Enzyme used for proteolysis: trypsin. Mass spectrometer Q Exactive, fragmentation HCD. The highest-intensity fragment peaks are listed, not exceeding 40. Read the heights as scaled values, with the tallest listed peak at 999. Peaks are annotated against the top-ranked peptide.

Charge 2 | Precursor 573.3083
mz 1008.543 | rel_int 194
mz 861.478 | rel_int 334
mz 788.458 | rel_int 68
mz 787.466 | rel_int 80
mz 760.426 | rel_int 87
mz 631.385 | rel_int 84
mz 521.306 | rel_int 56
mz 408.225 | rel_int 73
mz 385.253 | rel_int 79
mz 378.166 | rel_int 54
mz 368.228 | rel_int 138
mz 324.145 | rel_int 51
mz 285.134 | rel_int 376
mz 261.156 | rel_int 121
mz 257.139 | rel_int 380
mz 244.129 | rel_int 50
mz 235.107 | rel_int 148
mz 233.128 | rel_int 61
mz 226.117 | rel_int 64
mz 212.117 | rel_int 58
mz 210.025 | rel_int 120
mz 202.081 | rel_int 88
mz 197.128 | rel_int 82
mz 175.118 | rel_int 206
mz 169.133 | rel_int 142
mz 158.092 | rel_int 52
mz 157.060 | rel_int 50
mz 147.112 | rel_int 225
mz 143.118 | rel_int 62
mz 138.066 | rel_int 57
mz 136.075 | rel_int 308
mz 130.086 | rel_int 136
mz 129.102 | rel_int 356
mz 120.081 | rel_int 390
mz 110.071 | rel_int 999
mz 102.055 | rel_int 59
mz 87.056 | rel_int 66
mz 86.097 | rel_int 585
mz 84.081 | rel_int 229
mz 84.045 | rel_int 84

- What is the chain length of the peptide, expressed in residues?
  The peptide is 9 residues long.

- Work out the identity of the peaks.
  84.045,Imm-E-H2O
86.097,Imm-L/I
102.055,Imm-E
110.071,Imm-H
120.081,Imm-F
158.092,y1-NH3
169.133,VP-CO internal
175.118,y1
197.128,VP internal
257.139,a2
285.134,b2
368.228,y3-NH3
378.166,FTE internal
385.253,y3
631.385,y5
760.426,y6
861.478,y7
1008.543,y8

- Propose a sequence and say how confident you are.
  1. HFTEFVPLR, probability 99%

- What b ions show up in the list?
  b2.